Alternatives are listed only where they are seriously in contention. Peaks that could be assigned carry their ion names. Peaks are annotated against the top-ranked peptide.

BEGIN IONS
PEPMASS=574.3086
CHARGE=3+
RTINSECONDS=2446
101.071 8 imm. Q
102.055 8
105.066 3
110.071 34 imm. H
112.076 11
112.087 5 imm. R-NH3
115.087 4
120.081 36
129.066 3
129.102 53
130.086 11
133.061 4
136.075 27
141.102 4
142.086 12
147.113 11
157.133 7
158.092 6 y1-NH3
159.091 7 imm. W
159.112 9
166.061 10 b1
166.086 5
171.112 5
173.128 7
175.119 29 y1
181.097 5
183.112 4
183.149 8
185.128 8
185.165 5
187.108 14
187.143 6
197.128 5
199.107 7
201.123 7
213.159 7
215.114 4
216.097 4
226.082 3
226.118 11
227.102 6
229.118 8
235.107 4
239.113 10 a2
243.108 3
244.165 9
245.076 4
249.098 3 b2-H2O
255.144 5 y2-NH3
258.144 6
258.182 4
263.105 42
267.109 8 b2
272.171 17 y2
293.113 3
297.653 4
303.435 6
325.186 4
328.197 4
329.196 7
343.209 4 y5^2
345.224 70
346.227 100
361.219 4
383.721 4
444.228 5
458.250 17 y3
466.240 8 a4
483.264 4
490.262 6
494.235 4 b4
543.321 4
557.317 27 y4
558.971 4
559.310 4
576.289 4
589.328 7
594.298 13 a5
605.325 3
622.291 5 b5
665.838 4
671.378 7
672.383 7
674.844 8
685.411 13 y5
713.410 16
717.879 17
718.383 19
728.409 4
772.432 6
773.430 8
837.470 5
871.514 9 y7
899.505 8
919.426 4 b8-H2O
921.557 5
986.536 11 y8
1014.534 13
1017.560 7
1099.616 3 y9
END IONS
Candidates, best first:
- [Formyl]-HTLNQIDSVKVWPR [about even]
- HTLNQIDS[Formyl]VKVWPR [less likely]

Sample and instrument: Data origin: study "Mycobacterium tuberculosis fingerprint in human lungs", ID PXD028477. The study covers Homo sapiens and Mycobacterium tuberculosis H37Rv. Conditions of this sample: material: exhaled breath condensate; extract: total protein, trypsin digest. Protease for the digest: trypsin. Measurements were performed with Q Exactive HF-X as the instrument.